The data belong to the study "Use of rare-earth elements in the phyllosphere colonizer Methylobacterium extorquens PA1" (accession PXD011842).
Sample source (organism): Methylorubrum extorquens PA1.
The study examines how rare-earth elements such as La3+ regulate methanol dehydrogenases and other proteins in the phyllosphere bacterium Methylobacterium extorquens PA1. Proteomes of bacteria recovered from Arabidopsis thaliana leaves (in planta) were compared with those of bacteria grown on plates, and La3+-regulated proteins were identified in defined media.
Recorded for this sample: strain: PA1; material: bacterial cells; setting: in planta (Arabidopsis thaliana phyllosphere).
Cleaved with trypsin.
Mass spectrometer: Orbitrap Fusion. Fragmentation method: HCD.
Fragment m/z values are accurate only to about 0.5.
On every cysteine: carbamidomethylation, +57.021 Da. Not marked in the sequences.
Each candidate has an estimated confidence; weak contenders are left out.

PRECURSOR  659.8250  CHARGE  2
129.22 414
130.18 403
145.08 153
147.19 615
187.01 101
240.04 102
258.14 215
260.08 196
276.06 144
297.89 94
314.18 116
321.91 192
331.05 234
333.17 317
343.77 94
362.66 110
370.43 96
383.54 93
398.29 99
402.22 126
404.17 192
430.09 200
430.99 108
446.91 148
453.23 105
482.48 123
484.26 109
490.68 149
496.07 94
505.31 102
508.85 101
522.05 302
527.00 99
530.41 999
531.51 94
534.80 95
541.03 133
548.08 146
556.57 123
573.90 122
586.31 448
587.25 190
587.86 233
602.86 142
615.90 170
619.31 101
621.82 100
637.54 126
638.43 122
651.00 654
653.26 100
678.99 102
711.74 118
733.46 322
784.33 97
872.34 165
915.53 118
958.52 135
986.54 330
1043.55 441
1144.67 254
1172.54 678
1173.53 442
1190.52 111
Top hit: SGDAVRPMTAGEK
Estimated confidence: near certain, 99%
Calculated mass: 1317.6347 Da
Bonds covered: 10 of 12
Protein's organism: Methylorubrum extorquens
Observed mass: 1317.635 Da
Residues the ladder does not order: S1-G2, P7-M8
Annotation:
129.22 414 "n/a"
130.18 403 "n/a"
145.08 153 "b2"
147.19 615 "y1"
187.01 101 "n/a"
240.04 102 "n/a"
258.14 215 "y2-H2O"
260.08 196 "b3"
276.06 144 "y2"
297.89 94 "n/a"
314.18 116 "n/a"
321.91 192 "n/a"
331.05 234 "b4"
333.17 317 "y3"
343.77 94 "n/a"
362.66 110 "n/a"
370.43 96 "n/a"
383.54 93 "n/a"
398.29 99 "n/a"
402.22 126 "a5"
404.17 192 "y4"
430.09 200 "b5"
430.99 108 "n/a"
446.91 148 "n/a"
453.23 105 "n/a"
482.48 123 "n/a"
484.26 109 "n/a"
490.68 149 "n/a"
496.07 94 "n/a"
505.31 102 "y5"
508.85 101 "n/a"
522.05 302 "n/a"
527.00 99 "n/a"
530.41 999 "y10²⁺"
531.51 94 "n/a"
534.80 95 "n/a"
541.03 133 "n/a"
548.08 146 "n/a"
556.57 123 "n/a"
573.90 122 "n/a"
586.31 448 "b6"
587.25 190 "b6 13C"
587.86 233 "y11²⁺"
602.86 142 "n/a"
615.90 170 "n/a"
619.31 101 "y6-NH3"
621.82 100 "n/a"
637.54 126 "n/a"
638.43 122 "n/a"
651.00 654 "p-H2O²⁺"
653.26 100 "n/a"
678.99 102 "n/a"
711.74 118 "n/a"
733.46 322 "y7"
784.33 97 "n/a"
872.34 165 "n/a"
915.53 118 "b9"
958.52 135 "a10"
986.54 330 "b10"
1043.55 441 "b11"
1144.67 254 "n/a"
1172.54 678 "b12"
1173.53 442 "b12 13C"
1190.52 111 "n/a"